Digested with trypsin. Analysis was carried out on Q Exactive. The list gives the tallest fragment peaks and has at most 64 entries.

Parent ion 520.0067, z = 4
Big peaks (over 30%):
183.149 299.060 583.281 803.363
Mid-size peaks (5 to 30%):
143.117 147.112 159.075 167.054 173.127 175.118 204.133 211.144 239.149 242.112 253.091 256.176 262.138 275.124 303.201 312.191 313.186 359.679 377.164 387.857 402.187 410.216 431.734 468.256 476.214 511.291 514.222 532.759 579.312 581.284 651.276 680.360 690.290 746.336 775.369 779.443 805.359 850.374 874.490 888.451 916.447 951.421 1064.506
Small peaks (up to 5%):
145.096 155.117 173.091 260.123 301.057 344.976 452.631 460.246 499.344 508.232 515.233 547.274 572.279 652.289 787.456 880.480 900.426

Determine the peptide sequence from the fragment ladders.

With m/z 520.0067 and charge 4+, the precursor has a neutral mass of 2075.998 Da.

y ladder, read from the C-terminal end, beginning with water plus a proton (19.018):
y1 147.112: +128.094 = K
y2 262.138: +115.026 = D
y3 377.164: +115.026 = D
y4 514.222: +137.058 = H
y5 651.276: +137.054 = H
y7 850.374: +199.098 = a gap consistent with A + Q
y8 951.421: +101.047 = T
y9 1064.506: +113.085 = L/I
What is left from the last y ion to MH+: 1012.50 = a stretch of undetermined residues

We read the b series from the N-terminus, starting from a proton (1.007):
b2 256.176: +255.169 = a gap consistent with R + V
b4 468.256: +212.080 = a gap consistent with D + P
b5 583.281: +115.025 = D
b6 746.336: +163.055 = Y
b7 803.363: +57.027 = G
b8 916.447: +113.084 = L/I

Given the precursor mass, the b ion at 916.447 and the y ion at 1064.506 break bonds that are 97.06 apart: P

Sequence with mass gaps: {255.169}{212.080}DYGLPLT{199.098}HHDDK. Mass does not tell L from I, so L stands for either.

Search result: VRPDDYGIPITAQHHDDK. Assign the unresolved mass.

- VR: calculated 255.170, observed 255.169
- PD: calculated 212.080, observed 212.080
- AQ: calculated 199.096, observed 199.098
The peptide's calculated mass is 2076.002 Da.

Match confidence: high
Annotation: 803.363 is b7+, 183.149 is int. IP-CO, 583.281 is b5+, 951.421 is y8+, 581.284 is y10++, 262.138 is y2+, 514.222 is y4+, 211.144 is int. IP, 888.451 is a8+, 775.369 is a7+, 239.149 is b2-NH3+, 476.214 is y8++, 651.276 is y5+, 147.112 is y1+, 468.256 is b4+, 312.191 is int. PIT, 850.374 is y7+, 387.857 is y10+++, 916.447 is b8+, 402.187 is b7++, 532.759 is y9++, 377.164 is y3+, 256.176 is b2+, 253.091 is int. HD, 275.124 is int. HH, 746.336 is b6+, 1064.506 is y9+, 572.279 is y10-H2O++, 173.091 is int. TA, 145.096 is int. TA-CO